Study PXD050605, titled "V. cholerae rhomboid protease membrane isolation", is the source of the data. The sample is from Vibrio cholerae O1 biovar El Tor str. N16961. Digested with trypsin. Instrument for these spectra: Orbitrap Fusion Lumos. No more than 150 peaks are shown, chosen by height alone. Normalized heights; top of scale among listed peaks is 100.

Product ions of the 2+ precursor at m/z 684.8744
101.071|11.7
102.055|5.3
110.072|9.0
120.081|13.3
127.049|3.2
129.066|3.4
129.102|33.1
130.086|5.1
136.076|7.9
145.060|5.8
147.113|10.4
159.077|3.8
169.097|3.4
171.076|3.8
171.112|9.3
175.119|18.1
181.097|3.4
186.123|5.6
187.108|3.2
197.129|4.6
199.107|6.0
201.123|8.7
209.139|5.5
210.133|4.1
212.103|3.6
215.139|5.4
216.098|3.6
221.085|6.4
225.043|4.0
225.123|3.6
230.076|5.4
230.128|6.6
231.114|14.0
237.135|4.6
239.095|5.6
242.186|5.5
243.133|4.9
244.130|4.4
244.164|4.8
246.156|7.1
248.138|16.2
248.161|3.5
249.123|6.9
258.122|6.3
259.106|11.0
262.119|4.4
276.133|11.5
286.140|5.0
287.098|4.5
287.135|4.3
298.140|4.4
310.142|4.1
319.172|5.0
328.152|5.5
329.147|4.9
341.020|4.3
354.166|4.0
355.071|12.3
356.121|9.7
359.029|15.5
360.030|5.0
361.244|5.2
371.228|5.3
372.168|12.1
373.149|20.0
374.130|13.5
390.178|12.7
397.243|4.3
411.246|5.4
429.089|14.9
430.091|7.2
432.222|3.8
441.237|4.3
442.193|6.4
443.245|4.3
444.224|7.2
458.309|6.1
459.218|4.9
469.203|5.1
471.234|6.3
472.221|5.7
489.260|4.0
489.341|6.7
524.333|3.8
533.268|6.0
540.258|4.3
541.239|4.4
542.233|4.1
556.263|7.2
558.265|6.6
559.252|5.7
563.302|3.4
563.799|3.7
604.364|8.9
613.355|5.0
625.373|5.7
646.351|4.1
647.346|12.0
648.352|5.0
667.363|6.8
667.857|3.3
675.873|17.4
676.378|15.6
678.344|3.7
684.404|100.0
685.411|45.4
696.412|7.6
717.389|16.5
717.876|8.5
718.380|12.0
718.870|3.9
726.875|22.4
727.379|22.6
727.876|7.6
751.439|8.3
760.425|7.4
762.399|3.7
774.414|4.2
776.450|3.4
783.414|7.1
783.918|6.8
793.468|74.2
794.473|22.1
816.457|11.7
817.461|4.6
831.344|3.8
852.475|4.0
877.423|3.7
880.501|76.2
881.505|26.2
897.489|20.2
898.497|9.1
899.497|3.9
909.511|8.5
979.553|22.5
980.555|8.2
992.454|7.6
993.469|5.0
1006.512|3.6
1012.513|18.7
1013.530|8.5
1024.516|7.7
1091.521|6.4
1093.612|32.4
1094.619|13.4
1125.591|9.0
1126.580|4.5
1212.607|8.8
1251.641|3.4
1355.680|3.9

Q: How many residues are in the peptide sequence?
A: 12 amino acid residues.

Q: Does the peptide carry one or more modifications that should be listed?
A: No modification to report.

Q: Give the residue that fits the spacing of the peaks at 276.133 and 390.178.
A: Subtraction gives 114.045, which matches the residue mass of asparagine (N) (114.043).

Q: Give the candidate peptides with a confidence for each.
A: QFNVSPATIHVR
Reliability: 99%

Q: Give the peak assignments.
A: 880.501 [y8], 793.468 [y7], 1093.612 [y10], 881.505 [y8 13C], 794.473 [y7 13C], 373.149 [b3-NH3], 175.119 [y1], 675.873 [p-H2O^2+], 248.138 [a2], 676.378 [p-H2O^2+ 13C], 1094.619 [y10 13C], 120.081 [imm(F)], 390.178 [b3], 372.168 [b3-H2O], 101.071 [a1], 276.133 [b2], 259.106 [b2-NH3], 110.072 [imm(H)], 696.412 [y6], 558.265 [b5-H2O], 258.122 [b2-H2O], 471.234 [b4-H2O], 559.252 [b5-NH3], 625.373 [y5], 472.221 [b4-NH3], 411.246 [y3], 397.243 [y7^2+], 524.333 [y4], 776.450 [y7-NH3]